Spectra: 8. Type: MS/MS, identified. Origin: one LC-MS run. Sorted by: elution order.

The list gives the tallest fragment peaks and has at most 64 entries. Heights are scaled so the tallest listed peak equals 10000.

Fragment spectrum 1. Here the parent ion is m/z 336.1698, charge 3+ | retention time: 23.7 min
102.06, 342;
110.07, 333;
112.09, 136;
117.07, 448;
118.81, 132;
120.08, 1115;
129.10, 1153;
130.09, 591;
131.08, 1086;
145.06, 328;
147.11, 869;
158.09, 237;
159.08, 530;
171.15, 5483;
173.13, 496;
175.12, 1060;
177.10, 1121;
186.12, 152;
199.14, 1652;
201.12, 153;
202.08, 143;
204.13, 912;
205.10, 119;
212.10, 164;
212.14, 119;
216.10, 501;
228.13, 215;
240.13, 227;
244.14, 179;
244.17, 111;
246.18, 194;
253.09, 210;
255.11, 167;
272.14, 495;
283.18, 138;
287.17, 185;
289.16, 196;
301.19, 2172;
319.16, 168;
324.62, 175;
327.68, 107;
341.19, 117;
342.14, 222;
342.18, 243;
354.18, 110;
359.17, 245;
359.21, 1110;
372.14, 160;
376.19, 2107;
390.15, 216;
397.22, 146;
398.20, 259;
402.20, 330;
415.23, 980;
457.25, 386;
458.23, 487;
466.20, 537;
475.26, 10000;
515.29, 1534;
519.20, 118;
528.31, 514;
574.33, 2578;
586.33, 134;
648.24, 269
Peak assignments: 147.11 -> y1 +K, 246.18 -> y2 +V, 253.09 -> b2 +DH, 390.15 -> b3 +H, 519.20 -> b4 +E, 648.24 -> b5 +E, 324.62 -> b5 2+, 129.10 -> y1-H2O, 130.09 -> y1-NH3, 372.14 -> b3-H2O, 102.06 -> E immonium, 110.07 -> H immonium
Best match: DHHEEIVK
Conf.: 0.90
Could also be: nothing close
Species: Gallus gallus | Neutral mass: 1005.488 Da

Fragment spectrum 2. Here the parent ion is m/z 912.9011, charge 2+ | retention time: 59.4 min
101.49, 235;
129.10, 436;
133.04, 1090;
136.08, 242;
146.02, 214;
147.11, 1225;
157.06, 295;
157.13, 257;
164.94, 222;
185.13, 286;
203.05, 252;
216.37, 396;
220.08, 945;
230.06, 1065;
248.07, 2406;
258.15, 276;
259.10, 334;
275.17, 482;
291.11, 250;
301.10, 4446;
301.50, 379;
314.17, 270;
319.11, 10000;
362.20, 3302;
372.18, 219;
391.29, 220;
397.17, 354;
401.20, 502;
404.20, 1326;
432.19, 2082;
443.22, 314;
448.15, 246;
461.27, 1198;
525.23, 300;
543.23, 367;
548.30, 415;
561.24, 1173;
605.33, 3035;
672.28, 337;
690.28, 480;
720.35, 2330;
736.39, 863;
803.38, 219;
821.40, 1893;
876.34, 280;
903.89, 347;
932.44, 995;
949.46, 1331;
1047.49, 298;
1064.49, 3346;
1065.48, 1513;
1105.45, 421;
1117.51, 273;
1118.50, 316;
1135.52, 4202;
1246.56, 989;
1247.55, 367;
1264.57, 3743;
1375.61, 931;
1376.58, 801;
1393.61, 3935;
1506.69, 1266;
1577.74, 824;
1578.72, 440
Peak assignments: 147.11 -> y1 +K, 275.17 -> y2 +Q, 362.20 -> y3 +S, 461.27 -> y4 +V, 548.30 -> y5 +S, 605.33 -> y6 +G, 720.35 -> y7 +D, 821.40 -> y8 +T, 949.46 -> y9 +Q, 1064.49 -> y10 +D, 1135.52 -> y11 +A, 1264.57 -> y12 +E, 1393.61 -> y13 +E, 1506.69 -> y14 +L, 1577.74 -> y15 +A, 248.07 -> b2 +C[Carbamidomethyl]S, 319.11 -> b3 +A, 432.19 -> b4 +L, 561.24 -> b5 +E, 690.28 -> b6 +E, 876.34 -> b8 +AD, 1105.45 -> b10 +QT, 129.10 -> y1-H2O, 258.15 -> y2-NH3, 932.44 -> y9-NH3, 1117.51 -> y11-H2O, 1118.50 -> y11-NH3, 1246.56 -> y12-H2O, 1247.55 -> y12-NH3, 1375.61 -> y13-H2O, 1376.58 -> y13-NH3, 230.06 -> b2-H2O, 301.10 -> b3-H2O, 543.23 -> b5-H2O, 672.28 -> b6-H2O, 133.04 -> a1, 220.08 -> a2, 291.11 -> a3, 404.20 -> a4, 903.89 -> precursor-H2O 2+, 157.13 -> internal AL-CO, 185.13 -> internal AL, 259.10 -> internal EE, 314.17 -> internal ALE, 401.20 -> internal SALE, 443.22 -> internal ALEE
Best match: C[Carbamidomethyl]SALEEADQTDGSVSQK
Conf.: 0.99
Could also be: nothing close
Species: Gallus gallus | Neutral mass: 1823.788 Da

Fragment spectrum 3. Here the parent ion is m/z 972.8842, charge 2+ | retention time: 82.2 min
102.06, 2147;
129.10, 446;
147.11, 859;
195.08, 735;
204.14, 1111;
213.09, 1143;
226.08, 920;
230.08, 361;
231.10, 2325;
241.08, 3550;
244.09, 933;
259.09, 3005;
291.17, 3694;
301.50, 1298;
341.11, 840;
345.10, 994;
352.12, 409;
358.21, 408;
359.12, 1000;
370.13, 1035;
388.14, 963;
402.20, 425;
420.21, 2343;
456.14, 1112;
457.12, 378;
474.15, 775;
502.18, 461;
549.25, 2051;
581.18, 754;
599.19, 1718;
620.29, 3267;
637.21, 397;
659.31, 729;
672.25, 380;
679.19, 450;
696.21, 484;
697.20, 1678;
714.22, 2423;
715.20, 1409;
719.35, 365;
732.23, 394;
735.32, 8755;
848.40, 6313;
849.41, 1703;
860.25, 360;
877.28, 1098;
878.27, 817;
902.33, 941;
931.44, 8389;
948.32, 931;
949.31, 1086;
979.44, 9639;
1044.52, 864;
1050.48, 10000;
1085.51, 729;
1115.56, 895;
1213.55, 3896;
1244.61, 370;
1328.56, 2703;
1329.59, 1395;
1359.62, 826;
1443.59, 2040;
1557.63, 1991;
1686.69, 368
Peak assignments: 147.11 -> y1 +K, 204.14 -> y2 +G, 291.17 -> y3 +S, 420.21 -> y4 +E, 549.25 -> y5 +E, 620.29 -> y6 +A, 735.32 -> y7 +D, 848.40 -> y8 +I, 979.44 -> y9 +M, 1050.48 -> y10 +A, 1213.55 -> y11 +Y, 1328.56 -> y12 +D, 1443.59 -> y13 +D, 1557.63 -> y14 +N, 1686.69 -> y15 +E, 259.09 -> b2 +EE, 388.14 -> b3 +E, 502.18 -> b4 +N, 732.23 -> b6 +DD, 129.10 -> y1-H2O, 402.20 -> y4-H2O, 241.08 -> b2-H2O, 370.13 -> b3-H2O, 599.19 -> b5-H2O, 714.22 -> b6-H2O, 715.20 -> b6-NH3, 877.28 -> b7-H2O, 878.27 -> b7-NH3, 948.32 -> b8-H2O, 949.31 -> b8-NH3, 102.06 -> a1, 231.10 -> a2, 226.08 -> internal EN-H2O, 230.08 -> internal ND, 244.09 -> internal EN, 341.11 -> internal END-H2O, 345.10 -> internal NDD, 359.12 -> internal END, 474.15 -> internal ENDD
Best match: EEENDDYAMIDAEESGK
Conf.: 0.99
Could also be: nothing close
Species: Gallus gallus | Neutral mass: 1943.754 Da

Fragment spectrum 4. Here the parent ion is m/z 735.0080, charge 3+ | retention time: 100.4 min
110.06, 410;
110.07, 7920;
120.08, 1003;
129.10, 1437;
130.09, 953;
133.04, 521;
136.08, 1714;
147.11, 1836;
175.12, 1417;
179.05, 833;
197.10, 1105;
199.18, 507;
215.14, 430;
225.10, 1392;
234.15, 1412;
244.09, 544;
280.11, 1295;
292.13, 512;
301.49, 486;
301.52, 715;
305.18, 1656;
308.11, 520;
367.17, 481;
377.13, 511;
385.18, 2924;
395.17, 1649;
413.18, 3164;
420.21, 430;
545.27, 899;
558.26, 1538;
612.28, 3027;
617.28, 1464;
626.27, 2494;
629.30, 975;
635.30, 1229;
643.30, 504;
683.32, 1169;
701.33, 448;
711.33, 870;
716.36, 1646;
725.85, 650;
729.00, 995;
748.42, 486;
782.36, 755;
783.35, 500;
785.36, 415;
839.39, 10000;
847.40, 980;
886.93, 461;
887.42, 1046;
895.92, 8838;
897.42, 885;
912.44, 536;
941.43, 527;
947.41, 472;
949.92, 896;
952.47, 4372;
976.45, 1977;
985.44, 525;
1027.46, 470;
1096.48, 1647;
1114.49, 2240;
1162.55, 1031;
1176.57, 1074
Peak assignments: 147.11 -> y1 +K, 234.15 -> y2 +S, 305.18 -> y3 +A, 420.21 -> y4 +D, 635.30 -> y6 +SQ, 782.36 -> y7 +F, 839.39 -> y8 +G, 952.47 -> y9 +I, 545.27 -> y10 2+ +H, 1176.57 -> y11 +S, 847.40 -> y16 2+, 895.92 -> y17 2+ +P, 643.30 -> y18 3+ +H, 413.18 -> b4, 1027.46 -> b10, 1114.49 -> b11 +S, 626.27 -> b12 2+ +H, 711.33 -> b14 2+ +IG, 949.92 -> b18 2+, 985.44 -> b19 2+ +A, 129.10 -> y1-H2O, 130.09 -> y1-NH3, 617.28 -> y6-H2O, 886.93 -> y17-H2O 2+, 887.42 -> y17-NH3 2+, 395.17 -> b4-H2O, 1096.48 -> b11-H2O, 976.45 -> b19-H2O 2+, 385.18 -> a4, 729.00 -> precursor-H2O 3+, 197.10 -> internal SH-CO, 225.10 -> internal SH, 244.09 -> internal QD, 110.07 -> H immonium, 120.08 -> F immonium
Best match: TSSHPGESLMSHIGFSQDASK
Conf.: 0.99
Could also be: nothing close
Species: Gallus gallus | Neutral mass: 2202.002 Da

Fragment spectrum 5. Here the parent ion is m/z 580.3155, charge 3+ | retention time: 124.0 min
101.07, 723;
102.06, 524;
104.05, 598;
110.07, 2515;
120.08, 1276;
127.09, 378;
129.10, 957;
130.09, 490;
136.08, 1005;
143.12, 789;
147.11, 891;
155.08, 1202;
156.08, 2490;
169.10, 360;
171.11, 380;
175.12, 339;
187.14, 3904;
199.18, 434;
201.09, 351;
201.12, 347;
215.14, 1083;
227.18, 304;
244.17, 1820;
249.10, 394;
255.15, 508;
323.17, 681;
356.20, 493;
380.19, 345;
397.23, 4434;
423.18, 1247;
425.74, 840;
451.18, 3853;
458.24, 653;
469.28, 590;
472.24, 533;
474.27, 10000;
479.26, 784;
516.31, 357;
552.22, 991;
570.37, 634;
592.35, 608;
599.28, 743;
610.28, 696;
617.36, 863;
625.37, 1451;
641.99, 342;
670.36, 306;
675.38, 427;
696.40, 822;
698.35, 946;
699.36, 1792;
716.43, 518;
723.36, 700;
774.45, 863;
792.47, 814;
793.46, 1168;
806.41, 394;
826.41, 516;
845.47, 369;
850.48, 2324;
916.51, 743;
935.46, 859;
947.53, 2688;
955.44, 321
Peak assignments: 147.11 -> y1 +K, 244.17 -> y2 +P, 570.37 -> y6, 599.28 -> b5, 698.35 -> b6 +V, 826.41 -> b7 +Q, 955.44 -> b8 +E, 129.10 -> y1-H2O, 130.09 -> y1-NH3, 670.36 -> y13-NH3 2+, 101.07 -> Q immonium, 102.06 -> E immonium
Best match: RPEESVQETLAAAIPK
Conf.: 0.90
Could also be: nothing close
Neutral mass: 1737.925 Da
Probably mixed in: MQHNVLVAEVTQQLK [z=3] - 610.28 -> b5, 617.36 -> y5, 716.43 -> y6, 723.36 -> b6, 845.47 -> y7, 916.51 -> y8

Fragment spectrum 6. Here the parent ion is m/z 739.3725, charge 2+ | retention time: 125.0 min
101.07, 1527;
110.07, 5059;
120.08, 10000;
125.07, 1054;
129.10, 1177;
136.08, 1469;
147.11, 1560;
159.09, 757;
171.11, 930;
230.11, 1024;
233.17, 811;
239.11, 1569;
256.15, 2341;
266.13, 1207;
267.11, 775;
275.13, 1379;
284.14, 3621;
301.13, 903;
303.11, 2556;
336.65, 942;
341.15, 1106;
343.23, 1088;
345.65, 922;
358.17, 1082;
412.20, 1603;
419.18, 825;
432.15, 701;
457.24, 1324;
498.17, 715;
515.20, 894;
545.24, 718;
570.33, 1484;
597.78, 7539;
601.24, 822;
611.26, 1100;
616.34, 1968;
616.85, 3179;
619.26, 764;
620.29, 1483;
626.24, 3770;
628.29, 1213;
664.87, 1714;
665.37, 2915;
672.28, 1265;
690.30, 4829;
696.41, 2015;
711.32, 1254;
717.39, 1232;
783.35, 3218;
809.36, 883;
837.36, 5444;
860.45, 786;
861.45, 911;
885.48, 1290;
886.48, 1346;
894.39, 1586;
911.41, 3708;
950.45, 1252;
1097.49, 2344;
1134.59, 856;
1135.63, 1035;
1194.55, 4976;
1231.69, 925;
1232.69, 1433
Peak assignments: 147.11 -> y1 +K, 620.29 -> y5, 783.35 -> y6 +Y, 911.41 -> y7 +Q, 1097.49 -> y8 +W, 1194.55 -> y9 +P, 597.78 -> y9 2+, 171.11 -> b2 +LG, 129.10 -> y1-H2O, 894.39 -> y7-NH3, 412.20 -> internal PWQ, 101.07 -> Q immonium, 136.08 -> Y immonium, 159.09 -> W immonium
Best match: LGIPWQYTENEK
Conf.: 0.99
Could also be: nothing close
Species: Gallus gallus | Neutral mass: 1476.730 Da

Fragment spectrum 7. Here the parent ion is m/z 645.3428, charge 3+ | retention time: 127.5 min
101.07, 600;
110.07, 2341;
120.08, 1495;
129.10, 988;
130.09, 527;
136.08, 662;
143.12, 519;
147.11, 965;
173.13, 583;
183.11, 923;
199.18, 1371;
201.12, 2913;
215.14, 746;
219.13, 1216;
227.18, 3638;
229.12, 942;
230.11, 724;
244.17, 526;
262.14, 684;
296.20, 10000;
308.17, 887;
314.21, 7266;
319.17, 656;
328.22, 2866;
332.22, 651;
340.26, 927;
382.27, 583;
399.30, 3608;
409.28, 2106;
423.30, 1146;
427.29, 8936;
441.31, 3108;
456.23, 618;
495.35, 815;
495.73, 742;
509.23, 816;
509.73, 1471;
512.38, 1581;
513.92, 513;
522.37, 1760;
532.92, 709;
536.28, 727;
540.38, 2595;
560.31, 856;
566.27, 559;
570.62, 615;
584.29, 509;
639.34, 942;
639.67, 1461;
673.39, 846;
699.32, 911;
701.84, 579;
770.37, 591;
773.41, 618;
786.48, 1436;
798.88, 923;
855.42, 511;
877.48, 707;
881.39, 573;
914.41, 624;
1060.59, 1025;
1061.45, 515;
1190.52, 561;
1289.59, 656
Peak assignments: 147.11 -> y1 +K, 262.14 -> y2 +D, 560.31 -> y5 +GQL, 673.39 -> y6 +L, 786.48 -> y7 +L, 773.41 -> y13 2+, 129.10 -> y1-H2O, 130.09 -> y1-NH3, 881.39 -> b7-NH3, 509.23 -> b8-H2O 2+, 509.73 -> b8-NH3 2+, 566.27 -> b9-NH3 2+, 101.07 -> a1, 639.34 -> precursor-H2O 3+, 639.67 -> precursor-NH3 3+, 110.07 -> H immonium, 120.08 -> F immonium
Best match: QFLHDQEHILLGQLDK
Conf.: 0.90
Could also be: nothing close
Species: Gallus gallus | Neutral mass: 1933.007 Da

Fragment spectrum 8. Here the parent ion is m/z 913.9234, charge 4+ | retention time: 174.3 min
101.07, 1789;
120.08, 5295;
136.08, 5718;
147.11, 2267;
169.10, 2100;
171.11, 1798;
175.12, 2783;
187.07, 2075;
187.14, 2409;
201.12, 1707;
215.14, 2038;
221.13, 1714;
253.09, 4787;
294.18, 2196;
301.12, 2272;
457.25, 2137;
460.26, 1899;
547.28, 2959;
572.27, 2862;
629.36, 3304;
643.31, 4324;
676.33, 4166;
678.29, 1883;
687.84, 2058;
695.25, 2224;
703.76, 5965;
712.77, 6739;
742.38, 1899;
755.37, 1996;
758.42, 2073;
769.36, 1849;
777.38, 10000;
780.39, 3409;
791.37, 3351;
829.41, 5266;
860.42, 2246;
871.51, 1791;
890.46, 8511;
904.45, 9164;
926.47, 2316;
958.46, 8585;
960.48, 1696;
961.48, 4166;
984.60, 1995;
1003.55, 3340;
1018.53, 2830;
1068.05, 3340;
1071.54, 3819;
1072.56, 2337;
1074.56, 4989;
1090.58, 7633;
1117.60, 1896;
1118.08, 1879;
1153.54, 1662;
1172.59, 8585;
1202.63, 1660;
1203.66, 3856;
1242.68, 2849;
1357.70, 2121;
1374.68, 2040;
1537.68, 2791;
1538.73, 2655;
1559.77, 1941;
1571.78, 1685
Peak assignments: 147.11 -> y1 +K, 294.18 -> y2 +F, 457.25 -> y3 +Y, 572.27 -> y4 +D, 643.31 -> y5 +A, 742.38 -> y6 +V, 829.41 -> y7 +S, 958.46 -> y8 +E, 1071.54 -> y9 +I, 1172.59 -> y10 +T, 253.09 -> b2 +HD, 712.77 -> b13 2+, 777.38 -> y14-H2O 2+, 926.47 -> y17-H2O 2+, 703.76 -> b13-H2O 2+, 301.12 -> internal GEN, 101.07 -> Q immonium, 120.08 -> F immonium, 136.08 -> Y immonium
Best match: HDPGEQDNSDNNTIFVQGLGENVTIESVADYFK
Conf.: 0.90
Could also be: nothing close
Species: Gallus gallus | Neutral mass: 3651.664 Da

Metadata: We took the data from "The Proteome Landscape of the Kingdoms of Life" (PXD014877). Experimental condition: organism: Gallus gallus; fraction: high-pH fraction 7. Proteins were cut into peptides with trypsin. Setup: Q Exactive, HCD.